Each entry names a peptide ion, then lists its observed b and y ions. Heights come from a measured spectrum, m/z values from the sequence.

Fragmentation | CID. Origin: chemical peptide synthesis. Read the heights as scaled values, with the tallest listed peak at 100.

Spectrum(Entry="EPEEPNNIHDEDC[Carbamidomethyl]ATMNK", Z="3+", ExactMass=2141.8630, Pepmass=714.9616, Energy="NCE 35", mass_to_charge=[227.10, 247.13, 261.16, 282.64, 356.15, 362.66, 392.20, 420.17, 485.19, 493.24, 542.21, 564.28, 582.24, 588.25, 610.74, 652.77, 667.28, 696.28, 724.30, 724.31, 781.32, 790.30, 810.33, 825.82, 829.85, 839.34, 894.37, 941.86, 958.89, 968.38, 998.89, 1060.47, 1083.41, 1220.47, 1333.55, 1447.59, 1561.64, 1658.69], h=[1, 1, 1, 1, 1, 1, 1, 1, 1, 1, 1, 1, 1, 1, 3, 1, 4, 1, 2, 2, 2, 1, 1, 1, 100, 1, 4, 1, 3, 1, 1, 1, 1, 1, 1, 1, 1, 1], ann=["b2", "y4++", "y2", "y5++", "b3", "y6++", "y3", "y7++", "b4", "y4", "y9++", "y5", "b5", "b10++", "y10++", "b11++", "y11++", "b6", "y12++", "y6", "y13++", "b13++", "b7", "b14++", "y14++", "y7", "y15++", "b16++", "y16++", "y8", "b17++", "b9", "y9", "y10", "y11", "y12", "y13", "y14"])

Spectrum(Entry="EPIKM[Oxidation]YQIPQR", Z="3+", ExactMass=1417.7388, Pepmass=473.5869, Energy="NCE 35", mass_to_charge=[152.09, 175.12, 200.62, 227.10, 257.16, 303.18, 321.19, 340.19, 389.69, 400.23, 402.72, 468.28, 476.24, 510.27, 513.31, 540.29, 596.83, 615.32, 778.38, 804.44, 906.44, 1019.52], h=[1, 2, 23, 1, 3, 3, 2, 1, 1, 100, 1, 2, 1, 1, 21, 14, 7, 1, 1, 1, 1, 1], ann=["y2++", "y1", "y3++", "b2", "y4++", "y2", "y5++", "b3", "b6++", "y3", "y6++", "b4", "y7++", "b8++", "y4", "y8++", "y9++", "b5", "b6", "y6", "b7", "b8"])

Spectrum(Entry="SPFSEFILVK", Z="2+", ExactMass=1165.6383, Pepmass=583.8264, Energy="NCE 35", mass_to_charge=[185.09, 246.18, 332.16, 359.27, 418.25, 419.19, 472.35, 491.78, 540.31, 548.24, 619.42, 695.30, 748.46, 808.39, 835.49, 921.47, 982.56, 1020.54, 1079.61], h=[13, 14, 20, 21, 1, 9, 13, 76, 85, 9, 33, 11, 50, 18, 100, 19, 77, 26, 1], ann=["b2", "y2", "b3", "y3", "y7++", "b4", "y4", "y8++", "y9++", "b5", "y5", "b6", "y6", "b7", "y7", "b8", "y8", "b9", "y9"])

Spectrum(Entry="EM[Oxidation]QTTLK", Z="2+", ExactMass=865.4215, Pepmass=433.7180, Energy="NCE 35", mass_to_charge=[147.11, 260.20, 277.09, 295.68, 361.24, 369.20, 405.14, 462.29, 506.19, 590.35, 607.24, 720.32, 737.39], h=[34, 56, 10, 2, 94, 24, 52, 100, 2, 71, 7, 9, 4], ann=["y1", "y2", "b2", "y5++", "y3", "y6++", "b3", "y4", "b4", "y5", "b5", "b6", "y6"])

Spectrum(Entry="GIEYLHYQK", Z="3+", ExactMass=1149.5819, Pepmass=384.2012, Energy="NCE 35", mass_to_charge=[147.11, 171.11, 219.62, 275.17, 300.16, 344.69, 357.18, 438.23, 463.22, 502.75, 547.29, 575.29, 576.30, 688.38, 851.44, 876.43], h=[3, 100, 1, 2, 6, 11, 2, 4, 4, 3, 5, 4, 2, 4, 1, 1], ann=["y1", "b2", "y3++", "y2", "b3", "y5++", "b6++", "y3", "b4", "b8++", "y8++", "y4", "b5", "y5", "y6", "b7"])

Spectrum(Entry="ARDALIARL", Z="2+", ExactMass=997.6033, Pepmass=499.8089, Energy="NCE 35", mass_to_charge=[228.15, 288.20, 320.69, 328.73, 343.17, 356.21, 359.24, 386.24, 414.21, 434.26, 464.29, 472.32, 527.29, 585.41, 640.38, 656.45, 711.41, 771.47, 867.52], h=[23, 5, 1, 1, 52, 2, 15, 3, 9, 100, 7, 30, 18, 21, 51, 63, 33, 63, 1], ann=["b2", "y2", "b6++", "y6++", "b3", "b7++", "y3", "y7++", "b4", "b8++", "y8++", "y4", "b5", "y5", "b6", "y6", "b7", "y7", "b8"])

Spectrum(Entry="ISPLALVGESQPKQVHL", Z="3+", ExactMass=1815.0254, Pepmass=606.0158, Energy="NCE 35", mass_to_charge=[201.12, 269.16, 298.18, 361.22, 368.23, 411.26, 425.25, 468.77, 482.30, 496.29, 533.29, 561.80, 595.38, 611.33, 624.38, 660.88, 667.88, 694.45, 703.39, 721.44, 751.47, 759.94, 774.44, 808.46, 842.97, 849.49, 851.98, 880.51, 936.53, 967.55, 1095.60, 1122.59, 1221.66], h=[4, 1, 1, 1, 1, 1, 3, 1, 4, 1, 8, 24, 4, 1, 1, 1, 15, 6, 18, 1, 1, 5, 1, 100, 1, 1, 9, 1, 1, 1, 1, 1, 1], ann=["b2", "y2", "b3", "y6++", "y3", "b4", "y7++", "y8++", "b5", "y4", "y9++", "y10++", "b6", "y11++", "y5", "b13++", "y12++", "b7", "y13++", "y6", "b8", "y14++", "b15++", "y15++", "b16++", "y7", "y16++", "b9", "y8", "b10", "b11", "y10", "y11"])